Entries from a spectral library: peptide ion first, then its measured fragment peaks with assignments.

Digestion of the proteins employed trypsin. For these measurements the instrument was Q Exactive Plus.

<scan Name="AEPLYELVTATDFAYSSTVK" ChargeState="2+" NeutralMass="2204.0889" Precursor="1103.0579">
<mz_array>168.065 183.149 201.086 204.086 211.144 236.779 290.087 293.111 298.139 374.206 406.195 434.259 503.250 521.295 574.291 616.333 684.356 703.320 715.400 816.415 902.459 1080.718 1118.530 1189.581 1290.619 1389.682 1391.961 1502.770 1631.830 1794.861</mz_array>
<intensity_array>100 331 61 126 291 61 59 111 111 276 251 81 508 110 84 327 256 96 91 127 94 71 280 407 999 431 81 393 274 97</intensity_array>
<ion>"" "PL-CO internal" "b2+" "" "PL internal" "" "" "YE internal" "b3+" "PLY internal" "LYE internal" "y4+" "EPLY internal" "y5+" "b5+" "PLYEL internal" "y6+" "b6+" "PLYELV internal" "b7+" "y8+" "" "y10+" "y11+" "y12+" "y13+" "" "y14+" "y15+" "y16+"</ion>
</scan>
Est. probability: 90%

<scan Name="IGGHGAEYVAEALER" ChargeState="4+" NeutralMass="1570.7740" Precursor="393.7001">
<mz_array>110.071 119.049 129.066 136.075 143.117 167.093 171.113 175.119 195.087 201.087 224.114 233.132 234.098 242.121 247.107 249.159 252.109 256.634 266.124 270.631 292.152 293.113 297.654 304.160 306.150 309.130 314.130 323.145 337.197 352.172 365.193 370.670 379.184 380.167 417.152 417.247 422.216 452.191 465.253 481.214 487.298 488.282 491.198 493.251 498.212 509.209 540.255 558.231 576.286 577.272 591.363 594.298 604.282 615.253 617.325 622.293 626.269 627.258 644.277 654.262 671.422 672.271 688.362 785.358</mz_array>
<intensity_array>119 91 43 999 30 22 25 48 60 24 20 25 51 28 36 93 119 26 21 65 21 21 21 27 43 117 18 19 40 51 42 30 21 157 21 38 32 26 34 64 36 73 55 109 19 304 21 26 20 40 17 86 77 20 73 257 22 30 99 79 23 345 49 39</intensity_array>
<ion>"imm H" "" "GA internal" "imm Y" "a2+" "GH-CO internal" "b2+" "y1+" "GH internal" "AE internal" "" "" "" "" "" "" "GGH internal" "" "HGA internal" "" "" "EY internal" "" "y2+" "" "GGHG internal" "" "GHGA internal" "a4+" "" "b4+" "" "" "" "" "y3+" "b5+" "" "a6+" "" "" "y4+" "" "b6+" "" "" "" "" "" "" "" "a7+" "b7-H2O+" "" "y5+" "b7+" "" "" "" "" "" "" "y6+" "b8+"</ion>
</scan>
Est. probability: 99%

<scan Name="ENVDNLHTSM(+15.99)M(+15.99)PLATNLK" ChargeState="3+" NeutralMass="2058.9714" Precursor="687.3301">
<mz_array>147.112 179.036 181.060 183.149 186.124 198.088 199.071 209.055 211.143 216.098 226.082 227.065 230.077 235.074 239.114 244.092 251.150 260.196 280.128 282.179 287.135 297.155 325.150 329.145 343.161 348.159 357.213 374.238 377.145 378.733 435.189 440.175 475.286 480.224 509.196 546.322 581.267 610.356 647.331 656.335 659.409 667.304 739.438 756.460 797.322 804.364 827.416 839.497 859.421 903.489 905.407 962.363 974.432 975.421 992.445 1073.561 1110.606 1121.467 1122.460 1137.563 1139.473 1174.613 1238.607 1286.511</mz_array>
<intensity_array>146 37 165 145 67 35 171 78 40 147 574 80 35 240 93 353 67 136 186 60 75 231 187 69 35 258 74 165 79 97 63 77 251 87 34 530 35 94 39 97 170 64 35 999 97 68 97 103 80 92 69 39 67 36 68 108 36 37 86 84 160 152 84 38</intensity_array>
<ion>"y1+" "" "" "PL-CO internal" "" "" "" "" "PL internal" "a2+" "b2-H2O+" "b2-NH3+" "DN internal" "SM(+15.99) internal" "HT internal" "b2+" "LH internal" "y2+" "" "PLA internal" "ATN internal" "" "b3-H2O+" "NVD internal" "b3+" "" "y3-NH3+" "y3+" "" "y7++" "" "b4-H2O+" "y4+" "" "" "y5+" "" "PLATNL internal" "" "" "y6+" "b6-H2O+" "y7-NH3+" "y7+" "" "b7-H2O+" "y15-CH4SO++" "y8-CH4SO+" "y15++" "y8+" "b8-H2O+" "" "" "" "b9-H2O+" "y10-CH4SO+" "" "" "" "y10+" "b10-H2O+" "y11-CH4SO+" "y11+" "b11-H2O+"</ion>
</scan>
Est. probability: 99%